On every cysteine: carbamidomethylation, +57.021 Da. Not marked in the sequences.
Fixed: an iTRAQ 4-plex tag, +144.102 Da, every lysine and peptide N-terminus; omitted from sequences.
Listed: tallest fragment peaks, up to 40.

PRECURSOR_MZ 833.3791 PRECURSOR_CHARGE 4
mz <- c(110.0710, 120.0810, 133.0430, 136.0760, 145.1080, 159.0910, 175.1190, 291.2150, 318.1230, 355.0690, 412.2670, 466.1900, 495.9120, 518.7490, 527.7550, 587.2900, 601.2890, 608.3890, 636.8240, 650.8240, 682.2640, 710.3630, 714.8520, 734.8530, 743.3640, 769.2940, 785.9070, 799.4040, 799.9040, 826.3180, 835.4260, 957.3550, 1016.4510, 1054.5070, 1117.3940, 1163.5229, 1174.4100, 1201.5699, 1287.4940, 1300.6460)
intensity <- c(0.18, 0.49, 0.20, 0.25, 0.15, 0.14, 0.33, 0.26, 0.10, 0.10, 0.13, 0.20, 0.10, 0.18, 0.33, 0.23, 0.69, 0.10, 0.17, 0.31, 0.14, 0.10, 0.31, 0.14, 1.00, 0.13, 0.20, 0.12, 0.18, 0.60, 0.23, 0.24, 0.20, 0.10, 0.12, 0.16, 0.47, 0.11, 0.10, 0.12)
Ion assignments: y1 +R at 175.12; y3 +MC at 466.19; y5 +SE at 682.26; y6 +S at 769.29; y7 +G at 826.32; y8 +M at 957.36; y9 +C at 1117.39; y10 +G at 1174.41; y11 +L at 1287.49; b8 at 1054.51; b8^2+ at 527.76; b9 +F at 1201.57; b9^2+ at 601.29; b10 +V at 1300.65; b10^2+ at 650.82; b11^2+ +Q at 714.85; b12^2+ +G at 743.36; b13^2+ +L at 799.90; b14^2+ +A at 835.43; y2-NH3 at 318.12; b8-H2O^2+ at 518.75; b12-NH3^2+ at 734.85; imm H at 110.07; imm F at 120.08; imm C(cam) at 133.04; tag ion at 145.11
Peptide: NDLNHSTQFVQGLALCTLGCMGSSEMCR
Estimated confidence: secure
Modifications: only the fixed ones
Molecular formula: C132[13C]3H220N41[15N]O46S5
Precursor error: +0.9 ppm
Source protein: AP-1 complex subunit gamma-1 (Ap1g1, P22892)
Species: Mus musculus

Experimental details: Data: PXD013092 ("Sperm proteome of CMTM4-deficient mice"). Derived from Mus musculus. Conditions of this sample: material: sperm; itraq mix: Cmtm4 knockout and wild type. Digest: trypsin. MS used: Q Exactive.